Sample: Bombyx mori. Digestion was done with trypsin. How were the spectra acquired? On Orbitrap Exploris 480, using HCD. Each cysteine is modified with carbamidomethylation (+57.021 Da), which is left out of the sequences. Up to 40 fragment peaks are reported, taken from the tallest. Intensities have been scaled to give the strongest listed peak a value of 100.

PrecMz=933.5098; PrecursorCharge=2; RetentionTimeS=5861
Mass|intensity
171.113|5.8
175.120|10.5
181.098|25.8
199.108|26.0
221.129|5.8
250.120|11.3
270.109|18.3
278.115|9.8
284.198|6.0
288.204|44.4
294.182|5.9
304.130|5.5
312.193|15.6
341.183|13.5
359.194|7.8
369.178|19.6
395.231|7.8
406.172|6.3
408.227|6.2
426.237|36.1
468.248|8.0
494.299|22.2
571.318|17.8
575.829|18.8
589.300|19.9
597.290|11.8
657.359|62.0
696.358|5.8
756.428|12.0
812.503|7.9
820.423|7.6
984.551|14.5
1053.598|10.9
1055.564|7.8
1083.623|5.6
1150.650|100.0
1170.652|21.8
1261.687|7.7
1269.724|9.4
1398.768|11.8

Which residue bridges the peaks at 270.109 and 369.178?
The distance between the peaks is 99.069, which fits the residue mass of valine (V), 99.068.

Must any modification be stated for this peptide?
Modifications to report: none.

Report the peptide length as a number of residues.
Length: 18 residues.

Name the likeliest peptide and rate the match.
PGDVVEVSVGDKIPADIR
Match probability: 90%

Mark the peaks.
175.120 [y1], 270.109 [b3], 288.204 [y2], 341.183 [a4], 369.178 [b4], 468.248 [b5], 571.318 [y5], 597.290 [b6], 696.358 [b7], 812.503 [y7], 984.551 [y9], 1083.623 [y10], 1170.652 [y11], 1269.724 [y12], 1398.768 [y13]

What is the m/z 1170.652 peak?
The ion y11 accounts for m/z 1170.652: the last 11 residues (SVGDKIPADIR), charge 1+.

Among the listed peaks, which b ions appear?
b3, b4, b5, b6 and b7.

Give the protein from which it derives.
Calcium-transporting ATPase (100302733, C7AQP4), residues 147 to 164.

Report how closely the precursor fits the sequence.
Calculated m/z: 933.5020; error: +8.4 ppm.